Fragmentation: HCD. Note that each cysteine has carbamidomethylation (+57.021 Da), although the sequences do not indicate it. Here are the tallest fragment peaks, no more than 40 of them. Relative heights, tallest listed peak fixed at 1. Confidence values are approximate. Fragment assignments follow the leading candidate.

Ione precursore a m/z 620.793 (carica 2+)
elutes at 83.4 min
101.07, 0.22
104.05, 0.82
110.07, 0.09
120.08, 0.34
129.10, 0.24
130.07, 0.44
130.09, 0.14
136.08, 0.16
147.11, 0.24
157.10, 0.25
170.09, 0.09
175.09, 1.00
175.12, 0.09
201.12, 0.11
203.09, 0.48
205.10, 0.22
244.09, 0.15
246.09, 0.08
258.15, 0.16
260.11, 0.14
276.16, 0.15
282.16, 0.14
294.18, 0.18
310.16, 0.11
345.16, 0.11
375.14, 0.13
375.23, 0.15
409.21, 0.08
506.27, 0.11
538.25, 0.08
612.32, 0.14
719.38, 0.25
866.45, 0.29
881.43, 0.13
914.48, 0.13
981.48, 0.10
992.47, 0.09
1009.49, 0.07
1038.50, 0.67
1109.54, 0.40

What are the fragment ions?
147.11 y1
276.16 y2
375.23 y3
506.27 y4
719.38 y6
866.45 y7
981.48 y8
1038.50 y9
1109.54 y10
203.09 b2
260.11 b3
375.14 b4
129.10 y1-H2O
130.09 y1-NH3
258.15 y2-H2O
175.09 a2
244.09 int(AGD)
246.09 int(NM)
345.16 int(VNM)
104.05 imm(M)
120.08 imm(F)

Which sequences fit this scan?
- MAGDFVNMVEK: 0.99

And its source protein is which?
60 kDa heat shock protein, mitochondrial (HSPD1, P10809), residues 506 to 516.

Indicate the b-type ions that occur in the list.
b2, b3 and b4.

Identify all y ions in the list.
y1, y2, y3, y4, y6, y7, y8, y9 and y10.

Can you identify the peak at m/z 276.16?
m/z 276.16: y2, the last 2 residues (EK), charge 1+.